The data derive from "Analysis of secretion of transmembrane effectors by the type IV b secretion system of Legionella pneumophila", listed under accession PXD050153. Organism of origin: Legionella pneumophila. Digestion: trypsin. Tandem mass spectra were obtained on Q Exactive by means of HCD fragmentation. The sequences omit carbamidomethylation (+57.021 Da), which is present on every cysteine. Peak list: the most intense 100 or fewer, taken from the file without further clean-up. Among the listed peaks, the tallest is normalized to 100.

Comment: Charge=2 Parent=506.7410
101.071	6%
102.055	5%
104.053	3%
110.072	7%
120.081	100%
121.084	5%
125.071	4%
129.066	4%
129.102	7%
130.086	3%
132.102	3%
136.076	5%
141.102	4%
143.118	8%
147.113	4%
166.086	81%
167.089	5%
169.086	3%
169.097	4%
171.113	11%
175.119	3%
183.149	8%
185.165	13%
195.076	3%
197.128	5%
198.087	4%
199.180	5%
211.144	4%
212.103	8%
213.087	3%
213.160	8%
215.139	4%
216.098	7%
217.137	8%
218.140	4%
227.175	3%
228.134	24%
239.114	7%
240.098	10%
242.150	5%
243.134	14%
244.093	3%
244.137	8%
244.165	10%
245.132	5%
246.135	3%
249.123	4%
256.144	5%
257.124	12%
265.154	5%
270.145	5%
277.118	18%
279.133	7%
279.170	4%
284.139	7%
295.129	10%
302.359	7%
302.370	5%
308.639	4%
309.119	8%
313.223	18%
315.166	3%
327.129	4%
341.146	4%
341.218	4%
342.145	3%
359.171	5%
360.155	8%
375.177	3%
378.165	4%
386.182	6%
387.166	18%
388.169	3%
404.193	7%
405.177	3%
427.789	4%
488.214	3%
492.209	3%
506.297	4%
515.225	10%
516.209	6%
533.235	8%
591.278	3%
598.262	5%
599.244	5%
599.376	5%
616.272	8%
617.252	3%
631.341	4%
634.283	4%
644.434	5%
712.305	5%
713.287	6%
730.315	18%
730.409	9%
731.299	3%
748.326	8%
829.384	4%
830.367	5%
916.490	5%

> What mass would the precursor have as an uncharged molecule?
1011.467 Da, which is the difference m/z − 1.00728 multiplied by 2.

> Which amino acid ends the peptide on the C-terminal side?
Phenylalanine, written F.

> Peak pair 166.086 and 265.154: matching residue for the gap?
The two peaks differ by 99.068; this matches valine (V), residue mass 99.068.

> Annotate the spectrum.
166.086 is y1 | 265.154 is y2 | 257.124 is b2 | 404.193 is b3 | 533.235 is b4 | 634.283 is b5 | 748.326 is b6 | 591.278 is y5-H2O | 239.114 is b2-H2O | 240.098 is b2-NH3 | 386.182 is b3-H2O | 387.166 is b3-NH3 | 515.225 is b4-H2O | 516.209 is b4-NH3 | 616.272 is b5-H2O | 617.252 is b5-NH3 | 730.315 is b6-H2O | 731.299 is b6-NH3 | 829.384 is b7-H2O | 830.367 is b7-NH3 | 101.071 is a1 | 198.087 is int. TN-H2O | 216.098 is int. TN | 249.123 is int. FE-CO | 277.118 is int. FE | 315.166 is int. TNV | 360.155 is int. FET-H2O | 378.165 is int. FET | 405.177 is int. QFE | 492.209 is int. FETN | 102.055 is imm. E | 120.081 is imm. F | 121.084 is imm. F isotope | 167.089 is y1 isotope | 388.169 is b3-NH3 isotope

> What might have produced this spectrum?
QQFETNVF
Estimated confidence: high